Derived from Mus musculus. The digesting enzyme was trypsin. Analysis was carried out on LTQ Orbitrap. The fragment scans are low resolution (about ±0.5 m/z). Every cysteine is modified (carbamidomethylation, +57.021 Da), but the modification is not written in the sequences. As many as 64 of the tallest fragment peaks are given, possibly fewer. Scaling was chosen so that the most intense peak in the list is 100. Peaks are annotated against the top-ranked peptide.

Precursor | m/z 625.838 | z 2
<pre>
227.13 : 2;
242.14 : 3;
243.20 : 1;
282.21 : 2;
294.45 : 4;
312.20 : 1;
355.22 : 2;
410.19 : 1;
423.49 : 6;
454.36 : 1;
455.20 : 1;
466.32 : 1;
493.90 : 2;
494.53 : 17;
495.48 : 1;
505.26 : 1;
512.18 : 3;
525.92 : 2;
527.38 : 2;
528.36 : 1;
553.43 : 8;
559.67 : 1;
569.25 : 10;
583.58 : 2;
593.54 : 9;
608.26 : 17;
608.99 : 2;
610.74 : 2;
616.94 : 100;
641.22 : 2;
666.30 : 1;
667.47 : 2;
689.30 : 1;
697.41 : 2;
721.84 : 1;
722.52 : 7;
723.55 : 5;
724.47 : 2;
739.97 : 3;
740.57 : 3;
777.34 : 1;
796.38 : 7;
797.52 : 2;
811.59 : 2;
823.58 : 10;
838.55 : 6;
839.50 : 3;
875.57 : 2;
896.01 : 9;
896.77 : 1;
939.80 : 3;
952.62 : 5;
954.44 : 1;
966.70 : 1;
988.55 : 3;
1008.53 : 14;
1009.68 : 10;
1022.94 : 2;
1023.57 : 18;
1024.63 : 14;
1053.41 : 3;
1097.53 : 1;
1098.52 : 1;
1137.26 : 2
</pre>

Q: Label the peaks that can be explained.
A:
294.45 → y2
423.49 → y3
494.53 → y4
593.54 → y5
722.52 → y6
823.58 → y7
952.62 → y8
740.57 → b7-NH3
811.59 → b8-NH3
616.94 → precursor-H2O++
495.48 → y4 13C

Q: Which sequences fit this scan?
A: QGLETEVAELR(+6.02)
Reliability: 98%